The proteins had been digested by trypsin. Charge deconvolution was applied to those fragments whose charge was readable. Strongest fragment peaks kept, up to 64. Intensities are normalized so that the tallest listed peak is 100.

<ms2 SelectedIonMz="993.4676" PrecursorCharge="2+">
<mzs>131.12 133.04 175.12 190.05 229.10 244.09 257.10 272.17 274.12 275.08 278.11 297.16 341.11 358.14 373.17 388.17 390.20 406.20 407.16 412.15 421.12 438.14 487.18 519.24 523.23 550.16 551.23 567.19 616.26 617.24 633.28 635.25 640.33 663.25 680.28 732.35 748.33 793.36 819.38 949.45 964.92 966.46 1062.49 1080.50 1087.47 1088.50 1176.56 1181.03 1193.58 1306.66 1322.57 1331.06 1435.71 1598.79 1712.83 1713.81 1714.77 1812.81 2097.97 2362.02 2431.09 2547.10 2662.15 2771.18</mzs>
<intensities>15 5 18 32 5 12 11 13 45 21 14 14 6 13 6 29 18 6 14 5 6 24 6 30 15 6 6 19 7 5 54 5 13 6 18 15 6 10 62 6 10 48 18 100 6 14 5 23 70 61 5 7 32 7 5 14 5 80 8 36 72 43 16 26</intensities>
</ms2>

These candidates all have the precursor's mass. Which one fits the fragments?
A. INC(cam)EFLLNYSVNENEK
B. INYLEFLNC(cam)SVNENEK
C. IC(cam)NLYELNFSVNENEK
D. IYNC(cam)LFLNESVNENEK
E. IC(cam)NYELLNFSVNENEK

IC(cam)NYELLNFSVNENEK, candidate E. Ion types: b and y; matched: 7 for A, 5 for B, 13 for C, 8 for D and 17 for E.

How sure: confident
Identified fragments:
y9: 1080.50
y10: 1193.58
y7: 819.38
y11: 1306.66
y5: 633.28
y8: 966.46
b2: 274.12
y12: 1435.71
y4: 519.24
b3: 388.17
int(C(cam)N): 275.08
int(C(cam)NYE): 567.19
y3: 390.20
b5: 680.28
y9-H2O: 1062.49
a4: 523.23
y6: 732.35
int(NYE): 407.16
int(NY): 278.11
int(NE): 244.09
b6: 793.36
y13: 1598.79
y5-NH3: 616.26
b4: 551.23
b5-NH3: 663.25
int(NENE): 487.18
y3-NH3: 373.17
int(YEL): 406.20
immonium C(cam): 133.04
y10-NH3: 1176.56
y14: 1712.83